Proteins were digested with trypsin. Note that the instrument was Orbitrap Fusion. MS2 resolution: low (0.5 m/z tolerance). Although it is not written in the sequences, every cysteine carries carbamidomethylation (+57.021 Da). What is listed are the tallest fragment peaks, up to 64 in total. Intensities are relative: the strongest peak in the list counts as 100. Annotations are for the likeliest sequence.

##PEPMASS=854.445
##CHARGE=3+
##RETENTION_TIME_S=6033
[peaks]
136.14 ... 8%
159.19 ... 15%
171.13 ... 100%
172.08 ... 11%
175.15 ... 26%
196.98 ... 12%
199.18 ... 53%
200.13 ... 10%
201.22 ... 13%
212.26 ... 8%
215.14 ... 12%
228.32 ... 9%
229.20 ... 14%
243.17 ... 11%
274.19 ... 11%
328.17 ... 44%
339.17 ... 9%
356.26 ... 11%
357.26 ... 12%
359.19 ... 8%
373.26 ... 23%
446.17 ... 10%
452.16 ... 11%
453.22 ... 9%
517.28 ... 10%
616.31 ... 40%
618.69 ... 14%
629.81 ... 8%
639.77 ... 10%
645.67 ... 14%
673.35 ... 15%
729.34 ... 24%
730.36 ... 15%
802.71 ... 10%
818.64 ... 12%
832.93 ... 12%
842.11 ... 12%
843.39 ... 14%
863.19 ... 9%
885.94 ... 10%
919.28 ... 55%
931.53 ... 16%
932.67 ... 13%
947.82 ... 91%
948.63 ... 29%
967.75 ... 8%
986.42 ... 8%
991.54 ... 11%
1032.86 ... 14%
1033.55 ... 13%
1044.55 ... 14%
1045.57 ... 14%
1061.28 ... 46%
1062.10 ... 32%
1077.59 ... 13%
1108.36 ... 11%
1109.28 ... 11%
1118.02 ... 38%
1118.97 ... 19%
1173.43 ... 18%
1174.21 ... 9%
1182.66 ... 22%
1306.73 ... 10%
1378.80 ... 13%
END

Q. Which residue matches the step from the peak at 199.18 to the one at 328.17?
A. Gap of 128.99 observed, consistent with residue mass 129.04 for glutamate (E).

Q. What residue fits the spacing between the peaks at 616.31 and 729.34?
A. The distance between the peaks is 113.03, which fits the residue mass of leucine or isoleucine (L/I), 113.08.

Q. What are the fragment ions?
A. {"y1 +R": 175.15, "y2 +V": 274.19, "y3 +V": 373.26, "y6 +GAD": 616.31, "y7 +L": 729.34, "y9 +SD": 931.53, "y10 +L": 1044.55, "y12 +MM": 1306.73, "y16 2+": 842.11, "y18 2+ +PG": 919.28, "y19 2+ +G": 947.82, "y21 2+ +GI": 1032.86, "y22 2+ +G": 1061.28, "y23 2+ +L": 1118.02, "b2 +VV": 199.18, "b3 +E": 328.17, "y3-NH3": 356.26, "y16-H2O 2+": 832.93, "a2": 171.13}

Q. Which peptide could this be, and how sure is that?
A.
#1 VVELGGIGPGPHAAMMLSDLGADVVR [99%]

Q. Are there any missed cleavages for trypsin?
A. No, none.

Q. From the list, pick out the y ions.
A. y1, y2, y3, y6, y7, y9, y10, y12, y16, y18, y19, y21, y22 and y23.

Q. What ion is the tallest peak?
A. Ion: a2. m/z: 171.13. Corresponds to the first 2 residues (VV), charge 1+, minus CO.